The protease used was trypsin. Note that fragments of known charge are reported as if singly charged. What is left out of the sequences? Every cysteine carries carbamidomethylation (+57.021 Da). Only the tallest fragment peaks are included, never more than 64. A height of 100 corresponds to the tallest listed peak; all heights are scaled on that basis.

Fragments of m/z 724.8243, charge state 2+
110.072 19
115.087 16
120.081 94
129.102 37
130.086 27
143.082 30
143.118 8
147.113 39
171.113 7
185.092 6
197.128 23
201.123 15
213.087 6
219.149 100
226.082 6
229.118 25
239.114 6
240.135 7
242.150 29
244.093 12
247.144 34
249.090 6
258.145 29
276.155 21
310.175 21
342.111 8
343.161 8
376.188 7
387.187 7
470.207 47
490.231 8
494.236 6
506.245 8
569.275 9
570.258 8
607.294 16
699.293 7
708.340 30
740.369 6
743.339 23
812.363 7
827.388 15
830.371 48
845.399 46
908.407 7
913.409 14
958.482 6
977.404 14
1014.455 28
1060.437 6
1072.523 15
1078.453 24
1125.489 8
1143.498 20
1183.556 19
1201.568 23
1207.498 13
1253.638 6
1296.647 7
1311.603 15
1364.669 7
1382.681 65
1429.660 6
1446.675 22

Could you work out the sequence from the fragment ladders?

Precursor m/z 724.8243 at 2+ works out to 1447.634 Da neutral mass.

y ions: C-terminus first, starting mass water plus a proton (19.018):
y1 147.113: +128.095 = K
y2 310.175: +163.062 = Y
y3 470.207: +160.032 = C(+57.02)
y4 569.275: +99.068 = V
y6 743.339: +174.064 = tentatively S + S
y7 830.371: +87.032 = S
y8 977.404: +147.033 = M(+15.99)
y9 1078.453: +101.049 = T
y10 1207.498: +129.045 = E
Intact peptide (MH+) less the final y ion: 241.14 = tentatively L/I + Q, order unknown

b series read N-terminus first; origin at a proton (1.007):
b2 143.082: +142.075 = tentatively A + A
b3 242.150: +99.068 = V

Result: [142.075]VETM[Oxidation]S[174.064]VCYK, incomplete where a mass is shown.

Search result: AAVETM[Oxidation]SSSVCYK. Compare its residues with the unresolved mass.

142.075: AA, 142.074 by calculation
174.064: SS, 174.064 by calculation
The peptide's calculated mass is 1447.632 Da.

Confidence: 99%
Annotated peaks:
- 830.371: y7
- 470.207: y3
- 147.113: y1
- 129.102: y1-H2O
- 143.082: b2
- 242.150: b3
- 1014.455: y9-CH4SO
- 130.086: y1-NH3
- 1078.453: y9
- 743.339: y6
- 310.175: y2
- 1143.498: y10-CH4SO
- 115.087: a2
- 977.404: y8
- 913.409: y8-CH4SO
- 1207.498: y10
- 569.275: y4
- 812.363: y7-H2O
- 1060.437: y9-H2O